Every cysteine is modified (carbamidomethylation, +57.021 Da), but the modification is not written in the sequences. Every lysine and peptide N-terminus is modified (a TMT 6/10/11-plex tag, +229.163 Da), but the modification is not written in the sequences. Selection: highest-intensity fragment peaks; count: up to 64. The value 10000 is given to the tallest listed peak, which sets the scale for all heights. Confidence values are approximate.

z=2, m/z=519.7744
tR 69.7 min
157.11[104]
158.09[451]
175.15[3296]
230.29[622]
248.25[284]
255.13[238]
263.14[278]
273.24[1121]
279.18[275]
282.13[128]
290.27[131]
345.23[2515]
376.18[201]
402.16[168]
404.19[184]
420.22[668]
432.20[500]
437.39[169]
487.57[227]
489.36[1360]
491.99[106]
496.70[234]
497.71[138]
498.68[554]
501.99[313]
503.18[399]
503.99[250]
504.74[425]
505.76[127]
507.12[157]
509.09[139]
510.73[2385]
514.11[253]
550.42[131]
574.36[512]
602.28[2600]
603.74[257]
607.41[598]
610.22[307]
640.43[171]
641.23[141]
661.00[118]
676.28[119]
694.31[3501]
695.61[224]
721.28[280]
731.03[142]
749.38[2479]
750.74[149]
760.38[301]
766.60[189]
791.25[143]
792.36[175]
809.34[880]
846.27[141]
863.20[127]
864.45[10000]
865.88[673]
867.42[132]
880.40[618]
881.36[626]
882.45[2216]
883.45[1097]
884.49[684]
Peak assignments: 175.15 y1 +R; 607.41 y5; 694.31 y6 +S; 345.23 b1 +D; 432.20 b2 +S; 489.36 b3 +G; 602.28 b4 +L; 749.38 b5 +F; 864.45 b6 +D; 158.09 y1-NH3; 273.24 y2-NH3; 420.22 y3-NH3; 574.36 a4; 510.73 precursor-H2O++
Candidate: DSGLFDR (very strong, 99%)
PTMs: only the fixed ones | Elemental formula: C42[13C]4H72N11[15N]O15 | Mass error: -0.2 ppm | Matched intensity: 66% | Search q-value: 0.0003 | Species: Paratrimastix pyriformis | Neutral mass: 1037.534 Da | Order taken from the database: none

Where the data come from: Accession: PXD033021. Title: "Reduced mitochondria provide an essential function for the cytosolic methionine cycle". Species: Paratrimastix pyriformis. Recorded for this sample: material: cells; tmt channels: differential centrifugation subcellular fractions (LOPIT). The digest was prepared with trypsin. MS instrument: Orbitrap Fusion | fragmentation: CID. MS2 resolution: low (0.5 m/z tolerance).